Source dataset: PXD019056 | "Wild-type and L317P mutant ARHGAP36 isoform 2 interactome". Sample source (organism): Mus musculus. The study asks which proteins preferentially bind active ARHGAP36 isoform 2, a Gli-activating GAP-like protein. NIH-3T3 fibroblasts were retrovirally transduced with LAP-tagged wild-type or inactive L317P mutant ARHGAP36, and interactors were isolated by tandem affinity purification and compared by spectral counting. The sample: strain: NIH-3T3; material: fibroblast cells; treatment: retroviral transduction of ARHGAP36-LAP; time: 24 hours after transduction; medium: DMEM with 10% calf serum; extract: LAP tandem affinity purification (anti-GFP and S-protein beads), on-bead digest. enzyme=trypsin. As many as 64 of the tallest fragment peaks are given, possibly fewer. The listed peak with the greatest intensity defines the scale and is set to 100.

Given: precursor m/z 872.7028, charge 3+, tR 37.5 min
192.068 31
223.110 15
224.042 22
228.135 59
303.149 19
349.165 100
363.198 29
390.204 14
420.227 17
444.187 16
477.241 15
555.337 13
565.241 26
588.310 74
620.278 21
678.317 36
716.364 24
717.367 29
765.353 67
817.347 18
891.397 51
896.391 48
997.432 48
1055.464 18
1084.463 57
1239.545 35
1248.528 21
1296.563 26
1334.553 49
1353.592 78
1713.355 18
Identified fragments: y(2)+ (349.165); y(4)+ (565.241); y(5)+ (678.317); y(6)+ (765.353); y(7)+ (896.391); y(8)+ (997.432); y(9)+ (1084.463); y(11)+ (1334.553); b(2)+ (303.149); b(7)+ (817.347)
Suggested sequence: C(pam)KNGQTNC(pam)YQSYSTMSITDC(pam)R
Match confidence: 99%
PTMs: propionamide on C1, propionamide on C8 and propionamide on C20
Formula: C104H166N32O39S4
Monoisotopic mass: 2615.0873 Da
Intensity explained: 43%
Bond coverage: 10 of 20
From protein: Ribonuclease pancreatic (RNASE1, P61823)
Protein positions: 91-111
Species: Bos taurus
Observed mass: 2615.087 Da
Stretches of unproven order: C1-K2, N3-N7, C8-Q10, S11-Y12, T18-D19, C20-R21